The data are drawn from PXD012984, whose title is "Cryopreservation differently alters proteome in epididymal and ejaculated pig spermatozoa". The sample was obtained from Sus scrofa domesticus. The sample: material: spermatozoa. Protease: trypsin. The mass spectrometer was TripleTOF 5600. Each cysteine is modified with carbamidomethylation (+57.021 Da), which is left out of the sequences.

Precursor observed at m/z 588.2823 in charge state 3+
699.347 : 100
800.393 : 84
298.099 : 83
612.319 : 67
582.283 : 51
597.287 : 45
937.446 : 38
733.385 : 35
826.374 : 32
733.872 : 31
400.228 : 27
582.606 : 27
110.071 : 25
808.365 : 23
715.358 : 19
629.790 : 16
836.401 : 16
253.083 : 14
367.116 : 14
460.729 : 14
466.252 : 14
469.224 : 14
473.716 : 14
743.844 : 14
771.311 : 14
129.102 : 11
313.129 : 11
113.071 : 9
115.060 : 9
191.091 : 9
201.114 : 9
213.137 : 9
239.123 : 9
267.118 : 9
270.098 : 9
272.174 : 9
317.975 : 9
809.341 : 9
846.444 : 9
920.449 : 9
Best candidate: CHSLVTQHTSPDQPR
Probability correct: 99%
Next best: none close
Monoisotopic mass: 1761.8217 Da; Precursor error: +1.9 ppm; Matched intensity: 72%; Cleavages seen: 8 of 14; From protein: Uncharacterized protein (A0A5G2QJQ4); Taxon: Sus scrofa; Neutral mass: 1761.825 Da; Residues the ladder does not order: C1-H2, S3-V5, T6-Q7, P11-D12, P14-R15
Peak labels: y2 = 272.174, y3 = 400.228, y5 = 612.319, y6 = 699.347, y7 = 800.393, y8 = 937.446, y8^2 = 469.224, y13^2 = 733.385, b2 = 298.099, b5 = 597.287, b7 = 826.374, b3-H2O = 367.116, b7-H2O = 808.365, b8-NH3^2 = 473.716, a2 = 270.098, precursor-H2O^3 = 582.283, precursor-NH3^3 = 582.606, Imm-H = 110.071